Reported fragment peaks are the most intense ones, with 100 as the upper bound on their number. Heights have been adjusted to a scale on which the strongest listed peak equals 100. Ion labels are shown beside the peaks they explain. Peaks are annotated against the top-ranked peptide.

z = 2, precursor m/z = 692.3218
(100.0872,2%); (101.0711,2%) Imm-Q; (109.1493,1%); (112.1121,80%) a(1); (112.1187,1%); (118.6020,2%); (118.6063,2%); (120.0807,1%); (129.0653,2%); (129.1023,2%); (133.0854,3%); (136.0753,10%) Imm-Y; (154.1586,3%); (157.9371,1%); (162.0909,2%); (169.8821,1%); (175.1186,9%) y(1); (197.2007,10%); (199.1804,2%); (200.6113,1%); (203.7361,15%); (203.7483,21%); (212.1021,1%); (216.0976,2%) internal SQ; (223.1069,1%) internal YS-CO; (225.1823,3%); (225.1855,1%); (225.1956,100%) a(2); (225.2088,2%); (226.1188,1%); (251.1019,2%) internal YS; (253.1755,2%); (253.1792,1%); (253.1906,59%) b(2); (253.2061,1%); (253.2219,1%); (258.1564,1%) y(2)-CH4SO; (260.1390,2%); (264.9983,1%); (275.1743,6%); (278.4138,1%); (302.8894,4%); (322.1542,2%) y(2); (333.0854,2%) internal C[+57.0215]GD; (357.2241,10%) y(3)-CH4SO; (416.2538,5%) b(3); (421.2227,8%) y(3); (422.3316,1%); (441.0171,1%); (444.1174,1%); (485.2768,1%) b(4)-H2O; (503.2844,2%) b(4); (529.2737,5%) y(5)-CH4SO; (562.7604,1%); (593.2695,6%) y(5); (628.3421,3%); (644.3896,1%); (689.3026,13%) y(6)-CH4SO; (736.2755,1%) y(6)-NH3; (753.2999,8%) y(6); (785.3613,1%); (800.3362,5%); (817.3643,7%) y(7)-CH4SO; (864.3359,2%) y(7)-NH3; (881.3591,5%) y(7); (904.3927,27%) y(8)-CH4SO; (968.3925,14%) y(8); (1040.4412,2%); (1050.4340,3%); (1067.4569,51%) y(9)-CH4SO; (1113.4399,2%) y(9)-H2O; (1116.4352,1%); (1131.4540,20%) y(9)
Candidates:
  [+26.0157]-ILYSQC[+57.0215]GDVM[+15.9949]R 0.85
Modifications: an acetaldehyde adduct on the N-terminus, carbamidomethylation on C6 and oxidation on M10; Mass error: -2.3 ppm; Matched intensity: 79%; From protein: Myosin light polypeptide 6 (Myl6, Q60605); Location: 27-37; Organism: Mus musculus; Neutral mass: 1382.629 Da

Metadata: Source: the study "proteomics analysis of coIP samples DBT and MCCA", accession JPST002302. The sample analysed here came from Mus musculus. Proteolysis: trypsin. Which instrument and fragmentation? Q Exactive and HCD.